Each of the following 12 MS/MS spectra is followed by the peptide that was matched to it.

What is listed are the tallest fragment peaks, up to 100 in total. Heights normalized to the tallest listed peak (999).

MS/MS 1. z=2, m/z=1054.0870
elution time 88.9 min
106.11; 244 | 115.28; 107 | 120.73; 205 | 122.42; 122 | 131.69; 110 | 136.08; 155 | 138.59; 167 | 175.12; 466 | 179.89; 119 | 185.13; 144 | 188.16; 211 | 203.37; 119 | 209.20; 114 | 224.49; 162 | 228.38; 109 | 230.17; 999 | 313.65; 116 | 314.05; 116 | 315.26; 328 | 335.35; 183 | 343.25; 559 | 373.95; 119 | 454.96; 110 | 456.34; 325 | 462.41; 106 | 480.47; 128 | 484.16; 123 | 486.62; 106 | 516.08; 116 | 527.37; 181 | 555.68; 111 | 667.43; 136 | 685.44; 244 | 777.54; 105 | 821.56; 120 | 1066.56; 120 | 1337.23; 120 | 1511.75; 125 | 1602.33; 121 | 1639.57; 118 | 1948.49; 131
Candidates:
1) (tmt)-LLAASIGADSTYAQLLDR: 90%
Bond coverage: 6 of 17
Fragment ions: 136.08: imm. Y, 175.12: y1, 230.17: tag ion, 315.26: a1, 343.25: b1, 456.34: b2, 527.37: b3, 667.43: b5-H2O, 685.44: b5, 1066.56: y9

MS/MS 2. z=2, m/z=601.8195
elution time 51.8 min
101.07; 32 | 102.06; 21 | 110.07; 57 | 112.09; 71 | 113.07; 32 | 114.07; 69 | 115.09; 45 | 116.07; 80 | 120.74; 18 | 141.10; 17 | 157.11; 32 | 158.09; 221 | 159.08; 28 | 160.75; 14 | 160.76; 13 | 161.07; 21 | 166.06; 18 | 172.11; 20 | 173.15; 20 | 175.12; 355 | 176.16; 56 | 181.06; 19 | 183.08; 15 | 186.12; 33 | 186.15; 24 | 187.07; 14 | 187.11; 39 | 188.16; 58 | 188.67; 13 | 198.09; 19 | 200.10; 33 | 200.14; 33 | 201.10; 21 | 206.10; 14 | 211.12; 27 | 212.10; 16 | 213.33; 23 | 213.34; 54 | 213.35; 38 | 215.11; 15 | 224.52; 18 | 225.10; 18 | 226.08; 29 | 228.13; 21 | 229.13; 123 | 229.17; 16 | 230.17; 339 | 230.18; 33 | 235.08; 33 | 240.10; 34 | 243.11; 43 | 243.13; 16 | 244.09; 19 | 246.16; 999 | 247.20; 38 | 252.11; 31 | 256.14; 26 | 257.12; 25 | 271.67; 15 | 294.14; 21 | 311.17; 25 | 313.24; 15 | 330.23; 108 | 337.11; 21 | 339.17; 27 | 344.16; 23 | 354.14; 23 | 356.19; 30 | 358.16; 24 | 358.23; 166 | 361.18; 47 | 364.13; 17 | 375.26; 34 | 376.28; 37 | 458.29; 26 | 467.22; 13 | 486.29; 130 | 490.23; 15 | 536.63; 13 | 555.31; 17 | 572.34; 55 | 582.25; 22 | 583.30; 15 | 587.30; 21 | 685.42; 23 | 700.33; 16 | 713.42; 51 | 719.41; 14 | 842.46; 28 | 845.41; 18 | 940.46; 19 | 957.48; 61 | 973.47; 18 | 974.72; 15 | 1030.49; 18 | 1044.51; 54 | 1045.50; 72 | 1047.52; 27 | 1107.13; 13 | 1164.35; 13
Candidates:
1) (tmt)-QQNLEDAR: 99%
Bond coverage: 6 of 7
From protein: Asparagine--tRNA ligase, cytoplasmic (AsnRS, Q9V434)
Protein's organism: Drosophila melanogaster
Fragment ions: 101.07: imm. Q, 102.06: imm. E, 112.09: imm. R-NH3, 157.11: y1-H2O, 158.09: y1-NH3, 159.08: int DA-CO, 175.12: y1, 187.07: int DA, 200.14: int NL-CO, 215.11: int QN-CO, 228.13: int NL, 229.13: y2-NH3, 230.17: tag ion, 243.11: int QN, 243.13: int LE, 246.16: y2, 330.23: a1, 344.16: y3-NH3, 356.19: int QNL, 358.16: int LED, 358.23: b1, 361.18: y3, 458.29: a2, 486.29: b2, 490.23: y4, 572.34: a3, 583.30: b3-NH3, 685.42: a4, 700.33: y6-NH3, 713.42: b4, 842.46: b5, 845.41: y7, 940.46: b6-NH3, 957.48: b6

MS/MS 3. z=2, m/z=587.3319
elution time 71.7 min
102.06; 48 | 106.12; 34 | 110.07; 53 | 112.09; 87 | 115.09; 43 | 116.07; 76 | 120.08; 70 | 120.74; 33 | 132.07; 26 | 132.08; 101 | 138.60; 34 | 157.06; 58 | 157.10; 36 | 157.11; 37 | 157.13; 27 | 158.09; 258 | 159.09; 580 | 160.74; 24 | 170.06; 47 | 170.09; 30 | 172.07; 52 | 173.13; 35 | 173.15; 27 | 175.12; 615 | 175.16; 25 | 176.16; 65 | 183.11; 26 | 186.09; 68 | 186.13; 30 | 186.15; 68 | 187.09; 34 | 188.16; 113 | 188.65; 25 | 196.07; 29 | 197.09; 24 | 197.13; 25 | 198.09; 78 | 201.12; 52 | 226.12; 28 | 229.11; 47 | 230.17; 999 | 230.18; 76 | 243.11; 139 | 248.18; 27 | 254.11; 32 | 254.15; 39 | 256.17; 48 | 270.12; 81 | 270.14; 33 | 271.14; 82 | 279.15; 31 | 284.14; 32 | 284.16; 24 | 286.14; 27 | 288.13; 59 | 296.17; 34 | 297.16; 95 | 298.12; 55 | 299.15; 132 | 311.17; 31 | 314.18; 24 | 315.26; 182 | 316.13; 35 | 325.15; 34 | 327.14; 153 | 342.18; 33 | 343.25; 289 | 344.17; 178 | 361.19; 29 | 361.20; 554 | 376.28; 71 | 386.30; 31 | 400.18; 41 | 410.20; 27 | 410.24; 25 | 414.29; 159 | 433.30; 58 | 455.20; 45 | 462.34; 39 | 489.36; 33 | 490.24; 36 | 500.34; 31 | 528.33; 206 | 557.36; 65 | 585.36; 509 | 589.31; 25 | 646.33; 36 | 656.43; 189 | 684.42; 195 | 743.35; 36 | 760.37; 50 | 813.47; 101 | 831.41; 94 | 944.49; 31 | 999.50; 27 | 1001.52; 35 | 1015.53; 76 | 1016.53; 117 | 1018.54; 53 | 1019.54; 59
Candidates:
1) (tmt)-LANGVEWR: 99%
Bond coverage: 7 of 7
From protein: Eukaryotic translation initiation factor 3 subunit D-1 (eIF3d1, Q9VCK0)
Protein's organism: Drosophila melanogaster
Fragment ions: 102.06: imm. E, 112.09: imm. R-NH3, 157.10: int GV, 157.11: y1-H2O, 158.09: y1-NH3, 159.09: imm. W, 172.07: int NG, 175.12: y1, 186.09: int AN, 230.17: tag ion, 243.11: int ANG, 271.14: int NGV, 286.14: int GVE, 288.13: int EW-CO, 298.12: int EW-H2O, 315.26: a1, 316.13: int EW, 342.18: int ANGV, 343.25: b1, 344.17: y2-NH3, 361.20: y2, 386.30: a2, 400.18: int NGVE, 414.29: b2, 490.24: y3, 500.34: a3, 528.33: b3, 557.36: a4, 585.36: b4, 589.31: y4, 646.33: y5, 656.43: a5, 684.42: b5, 743.35: y6-NH3, 760.37: y6, 813.47: b6, 831.41: y7

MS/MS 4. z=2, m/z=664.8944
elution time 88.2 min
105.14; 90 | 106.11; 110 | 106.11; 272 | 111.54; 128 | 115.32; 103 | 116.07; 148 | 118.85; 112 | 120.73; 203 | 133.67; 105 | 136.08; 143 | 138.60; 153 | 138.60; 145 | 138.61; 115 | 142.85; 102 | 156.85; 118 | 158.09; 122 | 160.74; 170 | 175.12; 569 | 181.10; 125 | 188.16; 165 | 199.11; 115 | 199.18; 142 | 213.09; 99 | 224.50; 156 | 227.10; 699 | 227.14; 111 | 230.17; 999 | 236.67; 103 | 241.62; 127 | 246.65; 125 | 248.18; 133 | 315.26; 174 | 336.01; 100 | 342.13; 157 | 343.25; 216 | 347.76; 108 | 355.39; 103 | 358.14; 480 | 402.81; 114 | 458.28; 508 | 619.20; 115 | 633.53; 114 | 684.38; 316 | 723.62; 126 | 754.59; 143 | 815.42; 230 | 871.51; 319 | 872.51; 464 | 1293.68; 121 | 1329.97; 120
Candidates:
1) (tmt)-LDPEMILLR: 98%
Bond coverage: 5 of 8
From protein: Transcription initiation factor TFIID subunit 2 (Taf2, Q24325)
Protein's organism: Drosophila melanogaster
Fragment ions: 158.09: y1-NH3, 175.12: y1, 230.17: tag ion, 315.26: a1, 342.13: int DPE, 343.25: b1, 358.14: int PEM, 458.28: b2, 684.38: b4, 815.42: b5, 871.51: y7

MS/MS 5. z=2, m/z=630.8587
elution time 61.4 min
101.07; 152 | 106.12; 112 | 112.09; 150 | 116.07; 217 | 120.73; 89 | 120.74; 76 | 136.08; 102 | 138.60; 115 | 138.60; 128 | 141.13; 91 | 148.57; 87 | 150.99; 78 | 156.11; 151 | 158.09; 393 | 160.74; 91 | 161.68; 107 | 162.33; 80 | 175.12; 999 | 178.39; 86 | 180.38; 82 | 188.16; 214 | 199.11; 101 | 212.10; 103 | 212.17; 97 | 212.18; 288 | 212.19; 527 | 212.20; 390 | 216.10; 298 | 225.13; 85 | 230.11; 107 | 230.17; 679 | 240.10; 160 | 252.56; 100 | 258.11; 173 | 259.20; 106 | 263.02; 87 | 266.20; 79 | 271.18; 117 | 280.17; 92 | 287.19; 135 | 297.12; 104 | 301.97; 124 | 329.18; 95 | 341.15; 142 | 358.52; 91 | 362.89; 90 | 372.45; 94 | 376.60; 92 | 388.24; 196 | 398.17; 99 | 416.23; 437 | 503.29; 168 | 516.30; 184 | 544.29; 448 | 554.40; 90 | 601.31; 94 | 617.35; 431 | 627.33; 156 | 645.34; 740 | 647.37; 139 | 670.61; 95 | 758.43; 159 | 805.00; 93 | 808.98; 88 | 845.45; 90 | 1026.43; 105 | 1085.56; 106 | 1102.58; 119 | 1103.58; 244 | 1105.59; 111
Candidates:
1) (tmt)-GEQTISQLR: 99%
Bond coverage: 7 of 8
Fragment ions: 101.07: imm. Q, 112.09: imm. R-NH3, 158.09: y1-NH3, 175.12: y1, 230.17: tag ion, 259.20: a1, 271.18: y2-NH3, 287.19: b1, 329.18: int ISQ, 388.24: a2, 416.23: b2, 503.29: y4, 516.30: a3, 544.29: b3, 617.35: a4, 627.33: b4-H2O, 645.34: b4, 758.43: b5, 845.45: b6

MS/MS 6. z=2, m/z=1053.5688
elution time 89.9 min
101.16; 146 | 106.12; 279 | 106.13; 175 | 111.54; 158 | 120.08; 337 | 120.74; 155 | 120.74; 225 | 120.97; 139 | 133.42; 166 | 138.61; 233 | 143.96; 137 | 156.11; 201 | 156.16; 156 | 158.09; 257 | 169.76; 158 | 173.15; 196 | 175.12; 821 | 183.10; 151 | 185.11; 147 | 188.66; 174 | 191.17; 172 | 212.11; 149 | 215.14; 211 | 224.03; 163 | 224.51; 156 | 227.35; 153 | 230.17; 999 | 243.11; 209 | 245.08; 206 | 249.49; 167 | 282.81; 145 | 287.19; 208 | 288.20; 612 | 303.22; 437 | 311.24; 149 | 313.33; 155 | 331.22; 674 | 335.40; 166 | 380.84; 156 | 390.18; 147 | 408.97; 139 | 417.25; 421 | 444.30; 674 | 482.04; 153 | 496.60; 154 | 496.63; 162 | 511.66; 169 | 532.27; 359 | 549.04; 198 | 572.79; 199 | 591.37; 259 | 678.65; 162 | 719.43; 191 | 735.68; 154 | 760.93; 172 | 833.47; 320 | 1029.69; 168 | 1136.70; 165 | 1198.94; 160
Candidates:
1) (tmt)-TLFAGNLEVTIADDELR: 99%
Bond coverage: 9 of 16
From protein: RNA-binding protein spenito (nito, Q7KMJ6)
Protein's organism: Drosophila melanogaster
Fragment ions: 120.08: imm. F, 158.09: y1-NH3, 175.12: y1, 230.17: tag ion, 243.11: int AGN, 288.20: y2, 303.22: a1, 331.22: b1, 390.18: int FAGN, 417.25: y3, 444.30: b2, 532.27: y4, 591.37: b3, 719.43: b5, 833.47: b6

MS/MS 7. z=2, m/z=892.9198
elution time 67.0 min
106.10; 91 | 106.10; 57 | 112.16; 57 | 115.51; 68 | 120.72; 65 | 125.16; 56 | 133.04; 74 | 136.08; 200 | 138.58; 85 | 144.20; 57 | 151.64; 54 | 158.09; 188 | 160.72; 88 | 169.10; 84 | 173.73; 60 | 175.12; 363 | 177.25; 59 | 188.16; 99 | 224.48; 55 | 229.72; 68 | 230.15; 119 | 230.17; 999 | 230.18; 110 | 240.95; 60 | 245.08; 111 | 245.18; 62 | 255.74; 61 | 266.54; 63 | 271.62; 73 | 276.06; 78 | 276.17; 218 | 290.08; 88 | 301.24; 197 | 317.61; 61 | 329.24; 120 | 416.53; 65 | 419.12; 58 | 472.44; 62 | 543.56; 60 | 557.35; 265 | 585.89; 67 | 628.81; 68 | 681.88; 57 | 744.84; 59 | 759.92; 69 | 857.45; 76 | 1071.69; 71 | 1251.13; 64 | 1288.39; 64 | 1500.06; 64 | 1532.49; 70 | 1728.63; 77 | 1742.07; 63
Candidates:
1) (tmt)-VLDEGNYAC(cam)EETR: 90%
Bond coverage: 5 of 12
Fragment ions: 133.04: imm. C(cam), 136.08: imm. Y, 158.09: y1-NH3, 175.12: y1, 230.17: tag ion, 276.17: y2, 301.24: a1, 329.24: b1, 419.12: int C(cam)EE, 557.35: b3, 857.45: b6

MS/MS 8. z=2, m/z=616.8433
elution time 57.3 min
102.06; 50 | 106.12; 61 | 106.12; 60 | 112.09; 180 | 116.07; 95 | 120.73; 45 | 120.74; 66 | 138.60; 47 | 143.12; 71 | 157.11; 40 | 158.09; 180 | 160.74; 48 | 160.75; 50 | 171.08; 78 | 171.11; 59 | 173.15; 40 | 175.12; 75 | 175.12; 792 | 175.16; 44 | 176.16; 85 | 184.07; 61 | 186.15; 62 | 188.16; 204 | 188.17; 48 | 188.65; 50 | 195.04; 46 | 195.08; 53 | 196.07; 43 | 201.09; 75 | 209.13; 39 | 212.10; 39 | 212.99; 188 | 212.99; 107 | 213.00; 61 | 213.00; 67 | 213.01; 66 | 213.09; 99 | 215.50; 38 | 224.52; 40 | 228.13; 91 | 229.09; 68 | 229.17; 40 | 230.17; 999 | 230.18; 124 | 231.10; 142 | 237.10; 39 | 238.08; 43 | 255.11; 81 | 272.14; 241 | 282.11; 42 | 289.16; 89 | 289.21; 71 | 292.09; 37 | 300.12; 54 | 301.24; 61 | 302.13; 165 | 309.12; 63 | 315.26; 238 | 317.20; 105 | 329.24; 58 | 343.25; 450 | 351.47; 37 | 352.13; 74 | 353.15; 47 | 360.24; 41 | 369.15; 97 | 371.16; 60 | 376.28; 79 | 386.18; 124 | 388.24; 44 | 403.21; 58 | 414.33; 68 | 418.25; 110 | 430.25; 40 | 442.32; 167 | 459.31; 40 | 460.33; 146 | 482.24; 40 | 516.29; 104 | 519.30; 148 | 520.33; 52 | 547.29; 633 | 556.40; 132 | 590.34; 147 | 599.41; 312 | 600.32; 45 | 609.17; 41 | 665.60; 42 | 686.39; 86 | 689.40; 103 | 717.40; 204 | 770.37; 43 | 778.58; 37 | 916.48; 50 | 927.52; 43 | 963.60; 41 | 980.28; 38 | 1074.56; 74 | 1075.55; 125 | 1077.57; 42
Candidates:
1) (tmt)-STEAVLNNR: 99%
Bond coverage: 7 of 8
From protein: Zinc finger protein swm (swm, Q9VIV2)
Protein's organism: Drosophila melanogaster
Fragment ions: 102.06: imm. E, 112.09: imm. R-NH3, 157.11: y1-H2O, 158.09: y1-NH3, 175.12: y1, 230.17: tag ion, 272.14: y2-NH3, 289.16: y2, 289.21: a1, 302.13: int TEA, 317.20: b1, 386.18: y3-NH3, 403.21: y3, 418.25: b2, 516.29: y4, 519.30: a3, 547.29: b3, 600.32: b4-H2O, 686.39: y6, 689.40: a5, 717.40: b5, 916.48: y8

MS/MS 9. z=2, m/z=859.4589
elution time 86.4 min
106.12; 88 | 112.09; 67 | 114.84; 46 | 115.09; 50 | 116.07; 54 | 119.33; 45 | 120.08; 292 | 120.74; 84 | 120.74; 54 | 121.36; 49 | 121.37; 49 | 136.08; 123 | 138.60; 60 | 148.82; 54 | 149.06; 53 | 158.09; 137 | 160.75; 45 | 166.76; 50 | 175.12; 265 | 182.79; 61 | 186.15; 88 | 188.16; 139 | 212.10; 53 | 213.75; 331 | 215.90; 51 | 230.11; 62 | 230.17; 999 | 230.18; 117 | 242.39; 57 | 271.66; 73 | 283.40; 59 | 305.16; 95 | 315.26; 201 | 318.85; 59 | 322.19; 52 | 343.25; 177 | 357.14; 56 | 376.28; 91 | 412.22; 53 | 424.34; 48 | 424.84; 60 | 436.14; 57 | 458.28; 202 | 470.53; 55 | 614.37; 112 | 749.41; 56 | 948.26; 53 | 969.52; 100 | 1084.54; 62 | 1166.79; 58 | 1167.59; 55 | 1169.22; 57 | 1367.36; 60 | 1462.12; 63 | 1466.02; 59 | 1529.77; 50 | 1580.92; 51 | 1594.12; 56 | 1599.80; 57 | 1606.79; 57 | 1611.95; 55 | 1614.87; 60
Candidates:
1) (tmt)-LYQDGTLQTFFR: 90%
Bond coverage: 5 of 11
Fragment ions: 112.09: imm. R-NH3, 120.08: imm. F, 136.08: imm. Y, 158.09: y1-NH3, 175.12: y1, 230.17: tag ion, 305.16: y2-NH3, 315.26: a1, 322.19: y2, 343.25: b1, 749.41: b4, 969.52: y8, 1084.54: y9

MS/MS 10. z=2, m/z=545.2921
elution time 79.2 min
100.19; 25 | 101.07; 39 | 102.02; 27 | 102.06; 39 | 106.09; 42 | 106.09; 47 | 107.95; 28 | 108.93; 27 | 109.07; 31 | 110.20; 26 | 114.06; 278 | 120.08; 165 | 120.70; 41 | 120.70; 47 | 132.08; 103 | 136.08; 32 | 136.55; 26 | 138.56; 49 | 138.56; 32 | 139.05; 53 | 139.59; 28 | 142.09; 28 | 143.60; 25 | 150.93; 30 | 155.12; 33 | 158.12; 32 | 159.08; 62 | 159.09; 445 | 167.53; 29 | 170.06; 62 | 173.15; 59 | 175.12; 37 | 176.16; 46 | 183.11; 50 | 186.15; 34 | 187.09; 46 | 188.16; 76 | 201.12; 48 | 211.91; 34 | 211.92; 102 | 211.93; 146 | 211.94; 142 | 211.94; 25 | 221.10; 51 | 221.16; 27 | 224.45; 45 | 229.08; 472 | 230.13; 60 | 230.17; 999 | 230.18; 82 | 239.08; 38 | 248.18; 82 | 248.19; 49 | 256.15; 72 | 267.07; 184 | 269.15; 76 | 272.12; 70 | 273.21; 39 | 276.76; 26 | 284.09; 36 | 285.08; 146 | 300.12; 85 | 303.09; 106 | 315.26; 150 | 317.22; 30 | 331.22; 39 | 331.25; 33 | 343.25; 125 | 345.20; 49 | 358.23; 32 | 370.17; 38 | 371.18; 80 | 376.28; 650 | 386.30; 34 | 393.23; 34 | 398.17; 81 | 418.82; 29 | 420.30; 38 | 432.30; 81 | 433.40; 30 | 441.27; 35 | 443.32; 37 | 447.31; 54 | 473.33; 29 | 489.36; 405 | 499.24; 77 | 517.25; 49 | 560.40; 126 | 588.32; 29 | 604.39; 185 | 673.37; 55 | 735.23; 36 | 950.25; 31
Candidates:
1) (ac)-ADAWDIK(tmt): 98%
Bond coverage: 6 of 6
From protein: N(6)-adenosine-methyltransferase MT-A70-like protein (Mettl3, Q9VCE6)
Protein's organism: Drosophila melanogaster
Fragment ions: 114.06: b1, 159.09: imm. W, 229.08: b2, 230.17: tag ion, 272.12: a3, 300.12: b3, 376.28: y1, 489.36: y2, 604.39: y3

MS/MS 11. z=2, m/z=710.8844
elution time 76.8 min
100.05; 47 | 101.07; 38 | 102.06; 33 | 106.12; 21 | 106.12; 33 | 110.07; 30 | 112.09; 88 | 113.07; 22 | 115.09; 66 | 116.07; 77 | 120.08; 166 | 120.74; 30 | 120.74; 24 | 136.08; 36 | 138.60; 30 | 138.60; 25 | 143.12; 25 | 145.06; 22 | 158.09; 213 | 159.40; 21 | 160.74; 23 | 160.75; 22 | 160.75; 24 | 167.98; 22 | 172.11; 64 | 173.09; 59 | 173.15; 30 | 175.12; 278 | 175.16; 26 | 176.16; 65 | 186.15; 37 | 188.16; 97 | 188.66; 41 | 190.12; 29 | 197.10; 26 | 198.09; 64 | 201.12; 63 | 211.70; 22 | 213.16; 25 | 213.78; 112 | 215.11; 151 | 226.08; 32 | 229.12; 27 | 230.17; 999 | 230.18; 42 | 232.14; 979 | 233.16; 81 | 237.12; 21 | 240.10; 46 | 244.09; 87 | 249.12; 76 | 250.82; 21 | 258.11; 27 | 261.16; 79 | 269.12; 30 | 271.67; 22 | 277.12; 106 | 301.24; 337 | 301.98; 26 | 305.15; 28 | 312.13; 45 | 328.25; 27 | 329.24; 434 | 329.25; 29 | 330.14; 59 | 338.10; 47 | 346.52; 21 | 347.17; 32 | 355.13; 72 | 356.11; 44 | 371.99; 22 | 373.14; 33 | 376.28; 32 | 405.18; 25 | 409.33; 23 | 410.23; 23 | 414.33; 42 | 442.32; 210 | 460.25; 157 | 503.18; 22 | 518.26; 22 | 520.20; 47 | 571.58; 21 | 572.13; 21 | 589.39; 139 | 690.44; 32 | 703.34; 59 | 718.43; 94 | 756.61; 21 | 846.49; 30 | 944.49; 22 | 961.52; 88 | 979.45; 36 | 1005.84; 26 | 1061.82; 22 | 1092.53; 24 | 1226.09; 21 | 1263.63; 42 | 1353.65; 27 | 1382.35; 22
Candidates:
1) (tmt)-VIFEQDIDGR: 99%
Bond coverage: 9 of 9
From protein: Tumor-supressor protein (l(3)mbt, O76931)
Protein's organism: Drosophila melanogaster
Fragment ions: 101.07: imm. Q, 102.06: imm. E, 112.09: imm. R-NH3, 120.08: imm. F, 158.09: y1-NH3, 175.12: y1, 201.12: int DI-CO, 215.11: y2-NH3, 229.12: int DI, 230.17: tag ion, 232.14: y2, 233.16: int IF-CO, 240.10: int EQ-H2O, 244.09: int QD, 249.12: int FE-CO, 258.11: int EQ, 261.16: int IF, 277.12: int FE, 301.24: a1, 329.24: b1, 330.14: y3-NH3, 347.17: y3, 355.13: int EQD-H2O, 373.14: int EQD, 405.18: int FEQ, 414.33: a2, 442.32: b2, 460.25: y4, 518.26: int IFEQ, 520.20: int FEQD, 589.39: b3, 690.44: a4, 703.34: y6, 718.43: b4, 846.49: b5, 944.49: b6-NH3, 961.52: b6, 979.45: y8, 1092.53: y9

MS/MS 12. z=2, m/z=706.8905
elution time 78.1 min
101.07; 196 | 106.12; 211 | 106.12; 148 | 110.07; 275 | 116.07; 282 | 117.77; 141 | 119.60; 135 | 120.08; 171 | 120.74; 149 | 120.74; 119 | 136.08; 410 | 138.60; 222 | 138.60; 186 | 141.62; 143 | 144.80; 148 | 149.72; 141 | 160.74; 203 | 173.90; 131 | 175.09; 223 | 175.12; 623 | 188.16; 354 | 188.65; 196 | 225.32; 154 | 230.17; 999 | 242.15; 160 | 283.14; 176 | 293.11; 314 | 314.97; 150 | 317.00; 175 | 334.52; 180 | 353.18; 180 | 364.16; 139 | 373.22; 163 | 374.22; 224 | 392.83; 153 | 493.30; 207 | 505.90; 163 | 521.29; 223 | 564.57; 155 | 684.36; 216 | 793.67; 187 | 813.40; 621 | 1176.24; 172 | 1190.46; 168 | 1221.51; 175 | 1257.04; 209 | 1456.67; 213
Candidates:
1) (tmt)-SGFYELQLAR: 98%
Bond coverage: 5 of 9
Fragment ions: 101.07: imm. Q, 120.08: imm. F, 136.08: imm. Y, 175.12: y1, 230.17: tag ion, 374.22: b2, 493.30: a3, 521.29: b3, 684.36: b4, 813.40: b5

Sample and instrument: The sample was obtained from Drosophila melanogaster. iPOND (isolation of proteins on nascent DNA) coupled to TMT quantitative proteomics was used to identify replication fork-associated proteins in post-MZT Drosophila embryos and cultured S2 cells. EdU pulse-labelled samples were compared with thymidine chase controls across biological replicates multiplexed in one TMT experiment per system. Sample conditions: material: whole embryos; time: 3-5 h after egg laying (post-MZT); extract: iPOND streptavidin pull-down of EdU-labelled nascent chromatin; multiplexed conditions: EdU pulse and thymidine chase replicates. The proteins had been digested by trypsin. Fragmentation technique: HCD.